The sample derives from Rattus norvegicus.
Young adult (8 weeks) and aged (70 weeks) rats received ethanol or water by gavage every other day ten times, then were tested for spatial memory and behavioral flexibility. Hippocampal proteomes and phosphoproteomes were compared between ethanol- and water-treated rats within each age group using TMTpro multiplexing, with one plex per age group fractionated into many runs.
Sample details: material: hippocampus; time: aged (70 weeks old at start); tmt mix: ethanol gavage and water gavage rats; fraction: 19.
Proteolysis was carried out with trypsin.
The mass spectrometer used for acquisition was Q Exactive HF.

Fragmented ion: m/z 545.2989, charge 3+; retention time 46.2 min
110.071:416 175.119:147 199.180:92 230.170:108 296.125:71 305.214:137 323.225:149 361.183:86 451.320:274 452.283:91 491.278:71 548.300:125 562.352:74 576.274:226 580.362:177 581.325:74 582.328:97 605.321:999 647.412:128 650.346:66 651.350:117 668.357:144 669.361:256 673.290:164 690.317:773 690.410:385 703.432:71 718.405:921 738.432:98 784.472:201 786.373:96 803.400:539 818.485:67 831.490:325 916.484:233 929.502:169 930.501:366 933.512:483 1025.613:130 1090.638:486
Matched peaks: 175.119 -> y1+ +R, 361.183 -> y3+ +GE, 576.274 -> y5+ +SQ, 690.317 -> y6+ +N, 803.400 -> y7+ +I, 916.484 -> y8+ +L, 491.278 -> b2+ +[TMTpro]-GE, 548.300 -> b3+ +G, 605.321 -> b4+ +G, 718.405 -> b5+ +I, 831.490 -> b6+ +L, 673.290 -> y6-NH3+, 786.373 -> y7-NH3+, 690.410 -> a5+, 305.214 -> intact tag
Likeliest peptide: [TMTpro]-GEGGILINSQGER - 0.99
PTMs: a TMTpro tag on the N-terminus
Chemical formula: C62[13C]7H117N19[15N]2O24
Theoretical neutral mass: 1632.8756 Da
Mass error: -0.4 ppm
Matched intensity: 54%
Species: Rattus norvegicus
Order taken from the database: G1-E2, S9-Q10, G11-E12